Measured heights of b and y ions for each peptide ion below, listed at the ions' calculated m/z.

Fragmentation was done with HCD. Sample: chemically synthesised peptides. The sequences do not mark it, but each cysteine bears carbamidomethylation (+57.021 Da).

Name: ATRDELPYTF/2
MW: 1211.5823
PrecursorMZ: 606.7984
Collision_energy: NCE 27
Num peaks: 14
166.086 29 y1+
267.134 58 y2+
343.677 2 b6++
392.203 35 b7++
430.197 2 y3+
444.220 2 b4+
473.735 8 b8++
524.259 27 b9++
527.250 22 y4+
573.263 15 b5+
686.347 100 b6+
783.400 3 b7+
946.463 80 b8+
1047.510 19 b9+

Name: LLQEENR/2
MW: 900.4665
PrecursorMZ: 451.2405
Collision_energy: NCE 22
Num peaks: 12
175.119 9 y1+
227.175 42 b2+
289.162 6 y2+
338.156 35 y5++
355.234 9 b3+
394.698 14 y6++
418.204 7 y3+
484.277 2 b4+
547.247 30 y4+
675.306 100 y5+
727.362 1 b6+
788.390 14 y6+

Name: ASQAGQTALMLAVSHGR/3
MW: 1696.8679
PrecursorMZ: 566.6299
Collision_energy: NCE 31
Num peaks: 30
159.076 16 b2+
175.119 9 y1+
228.619 4 y4++
232.140 12 y2+
278.154 4 y5++
287.135 30 b3+
313.672 7 y6++
358.172 22 b4+
369.199 12 y3+
370.214 15 y7++
435.734 11 y8++
456.231 61 y4+
492.276 16 y9++
527.795 15 y10++
555.300 59 y5+
578.319 33 y11++
626.337 100 y6+
642.348 9 y12++
644.300 3 b7+
670.859 49 y13++
706.377 60 y14++
739.421 71 y7+
762.385 9 b16++
770.407 7 y15++
828.421 5 b9+
870.461 79 y8+
959.461 3 b10+
983.545 43 y9+
1054.583 22 y10+
1155.630 20 y11+